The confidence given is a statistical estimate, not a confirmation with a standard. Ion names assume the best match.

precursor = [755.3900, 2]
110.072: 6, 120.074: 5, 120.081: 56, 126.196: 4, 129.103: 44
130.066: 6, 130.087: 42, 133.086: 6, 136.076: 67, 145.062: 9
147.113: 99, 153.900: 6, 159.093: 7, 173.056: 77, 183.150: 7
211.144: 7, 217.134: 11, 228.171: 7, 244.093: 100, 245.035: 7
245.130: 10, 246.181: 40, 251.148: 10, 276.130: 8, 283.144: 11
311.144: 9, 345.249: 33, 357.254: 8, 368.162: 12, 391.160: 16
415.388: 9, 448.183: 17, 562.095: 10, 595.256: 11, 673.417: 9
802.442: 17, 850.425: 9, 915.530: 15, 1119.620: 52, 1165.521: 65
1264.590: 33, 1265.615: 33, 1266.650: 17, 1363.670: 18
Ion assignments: F immonium = 120.081 | y(1)-H2O = 129.103 | y(1)-NH3 = 130.087 | a(1) = 145.062 | y(1) = 147.113 | b(1) = 173.056 | y(2)-H2O = 228.171 | b(2) = 244.093 | y(2) = 246.181 | y(3) = 345.249 | b(3) = 391.160 | b(4) = 448.183 | b(5) = 595.256 | y(7) = 802.442 | y(8) = 915.530 | y(10) = 1119.620 | b(10) = 1165.521 | b(11) = 1264.590 | b(12) = 1363.670
Proposed peptides:
1. [+43.0058]-EAFGFIERGDVVK (confidence 99%)
Modified residues: carbamylation on the N-terminus
Monoisotopic mass: 1508.7623 Da
Error: +2.1 ppm
Share of listed intensity explained: 72%
Protein: Cold shock domain-containing protein E1 (CSDE1, O75534)
Location: 195-207
Species: Homo sapiens
Observed mass: 1508.765 Da

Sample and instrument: The origin of the sample is Homo sapiens. Method study testing whether an ultra-tolerant (±500 Da) Sequest database search can assign the many unmatched MS/MS spectra in shotgun proteomics as peptides carrying known or unknown modifications. A deep HEK293T cell proteome dataset, fractionated into 12 fractions each acquired twice, served as test data. Experimental condition: strain: HEK293T; material: cells; method: Q Exactive, data-dependent MS/MS. Cleaved with trypsin. Fragmentation method: HCD.